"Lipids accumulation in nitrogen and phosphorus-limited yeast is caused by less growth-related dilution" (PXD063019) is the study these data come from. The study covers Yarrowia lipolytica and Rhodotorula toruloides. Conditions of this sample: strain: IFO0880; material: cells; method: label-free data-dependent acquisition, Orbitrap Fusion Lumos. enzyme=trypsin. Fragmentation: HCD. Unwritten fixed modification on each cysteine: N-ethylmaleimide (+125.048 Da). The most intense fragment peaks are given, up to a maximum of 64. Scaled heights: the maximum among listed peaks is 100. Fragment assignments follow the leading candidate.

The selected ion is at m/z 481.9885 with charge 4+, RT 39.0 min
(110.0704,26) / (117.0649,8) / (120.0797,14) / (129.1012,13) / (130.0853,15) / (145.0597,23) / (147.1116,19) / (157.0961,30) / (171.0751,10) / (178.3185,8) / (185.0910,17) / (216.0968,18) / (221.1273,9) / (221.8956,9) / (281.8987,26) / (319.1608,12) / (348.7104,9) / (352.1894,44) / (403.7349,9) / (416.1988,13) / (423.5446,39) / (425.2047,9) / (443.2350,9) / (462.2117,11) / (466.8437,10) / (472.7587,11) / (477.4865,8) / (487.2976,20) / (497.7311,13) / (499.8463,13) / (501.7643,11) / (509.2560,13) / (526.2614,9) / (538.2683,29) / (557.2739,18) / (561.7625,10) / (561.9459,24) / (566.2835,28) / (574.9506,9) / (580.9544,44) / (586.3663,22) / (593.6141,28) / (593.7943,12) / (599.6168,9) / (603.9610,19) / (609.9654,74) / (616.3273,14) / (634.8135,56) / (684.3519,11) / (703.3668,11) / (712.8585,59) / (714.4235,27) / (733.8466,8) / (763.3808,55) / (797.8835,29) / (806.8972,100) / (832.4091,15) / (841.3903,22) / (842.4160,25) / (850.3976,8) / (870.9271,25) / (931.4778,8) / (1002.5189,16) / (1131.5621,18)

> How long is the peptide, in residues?
The peptide has 19 residues.

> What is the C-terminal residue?
Residue: lysine (K).

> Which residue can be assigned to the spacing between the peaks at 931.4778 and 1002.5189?
gap=71.0411; residue=alanine (A); residue mass=71.0371

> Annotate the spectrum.
147.11 (y1 +K), 319.16 (y3 +GD), 703.37 (y6 +LRD), 352.19 (y6++), 832.41 (y7 +E), 931.48 (y8 +V), 1002.52 (y9 +A), 501.76 (y9++), 1131.56 (y10 +E), 566.28 (y10++), 634.81 (y11++ +H), 423.54 (y11+++), 684.35 (y12++ +V), 712.86 (y13++ +G), 763.38 (y14++ +T), 509.26 (y14+++), 806.90 (y15++ +S), 538.27 (y15+++), 842.42 (y16++ +A), 561.95 (y16+++), 870.93 (y17++ +G), 580.95 (y17+++), 609.97 (y18+++ +S), 185.09 (b2 +PS), 462.21 (b10++), 497.73 (b11++ +A), 593.61 (b18+++), 129.10 (y1-H2O), 130.09 (y1-NH3), 557.27 (y10-H2O++), 157.10 (a2), 477.49 (precursor-H2O++++), 117.06 (int. SG-CO), 145.06 (int. SG), 216.10 (int. SGA), 110.07 (imm. H)

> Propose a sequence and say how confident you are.
PSGASTGVHEAVELRDGDK, probability 99%